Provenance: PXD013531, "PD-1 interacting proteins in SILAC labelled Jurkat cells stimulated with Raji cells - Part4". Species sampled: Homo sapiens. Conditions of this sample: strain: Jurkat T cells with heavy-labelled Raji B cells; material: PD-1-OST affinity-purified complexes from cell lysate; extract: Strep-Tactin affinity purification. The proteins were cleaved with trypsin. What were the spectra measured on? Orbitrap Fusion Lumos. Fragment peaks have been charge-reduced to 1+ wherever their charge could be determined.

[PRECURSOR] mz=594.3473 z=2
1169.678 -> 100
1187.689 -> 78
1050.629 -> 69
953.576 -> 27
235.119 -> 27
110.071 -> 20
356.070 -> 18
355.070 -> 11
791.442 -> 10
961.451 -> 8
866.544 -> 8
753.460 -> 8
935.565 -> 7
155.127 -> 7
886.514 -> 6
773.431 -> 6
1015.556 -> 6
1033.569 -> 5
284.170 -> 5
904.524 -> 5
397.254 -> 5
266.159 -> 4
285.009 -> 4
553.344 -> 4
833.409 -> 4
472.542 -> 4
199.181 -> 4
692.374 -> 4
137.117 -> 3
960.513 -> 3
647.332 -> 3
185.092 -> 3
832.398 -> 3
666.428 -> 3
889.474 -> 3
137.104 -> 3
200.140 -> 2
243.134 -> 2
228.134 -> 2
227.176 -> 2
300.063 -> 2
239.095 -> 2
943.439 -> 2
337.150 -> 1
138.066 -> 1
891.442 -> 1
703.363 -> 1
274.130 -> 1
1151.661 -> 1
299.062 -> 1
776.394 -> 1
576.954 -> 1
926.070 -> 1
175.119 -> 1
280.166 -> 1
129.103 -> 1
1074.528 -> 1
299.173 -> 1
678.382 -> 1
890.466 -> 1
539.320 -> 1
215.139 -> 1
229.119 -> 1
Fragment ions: 155.127 y1, 284.170 y2, 397.254 y3, 553.344 y5, 666.428 y6, 753.460 y7, 866.544 y8, 953.576 y9, 1050.629 y10, 235.119 b2, 692.374 b7, 791.442 b8, 904.524 b9, 1033.569 b10, 137.117 y1-18, 266.159 y2-18, 935.565 y9-18, 773.431 b8-18, 886.514 b9-18, 1015.556 b10-18, 1187.689 precursor, 185.092 PS internal, 215.139 LE-28 internal, 243.134 LE internal, 110.071 imm(H)
Sequences that fit:
1. HPSLSIGVLEK[Label:13C(6)15N(2)], 0.99
Molecular formula: C47[13C]6H90N12[15N]2O16
Calculated monoisotopic mass: 1186.6801 Da
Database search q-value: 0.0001
Taxon: Homo sapiens
Residues whose order the peaks leave open: none